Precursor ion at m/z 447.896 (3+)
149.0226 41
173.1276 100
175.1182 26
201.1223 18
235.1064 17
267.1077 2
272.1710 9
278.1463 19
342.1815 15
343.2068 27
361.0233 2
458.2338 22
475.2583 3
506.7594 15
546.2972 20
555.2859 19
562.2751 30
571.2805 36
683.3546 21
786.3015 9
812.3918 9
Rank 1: SIESLEHAQTAR [very high]
Chemical formula: C55H92N18O21; Monoisotopic mass: 1340.6684 Da; Share of listed intensity explained: 69%; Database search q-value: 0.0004
Fragment assignments: 173.13 -> a2 | 175.12 -> y1 | 201.12 -> b2 | 267.11 -> int(EH) | 342.18 -> y6^2 | 458.23 -> y4-NH3 | 475.26 -> y4 | 506.76 -> y9^2 | 546.30 -> y5 | 562.28 -> y10-H2O^2 | 571.28 -> y10^2 | 683.35 -> y6 | 812.39 -> y7

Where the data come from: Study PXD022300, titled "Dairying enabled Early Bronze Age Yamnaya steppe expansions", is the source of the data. Sample conditions: organism: Homo sapiens; material: dental calculus (ancient). Digestion: trypsin. The measurements were made on Q Exactive HF.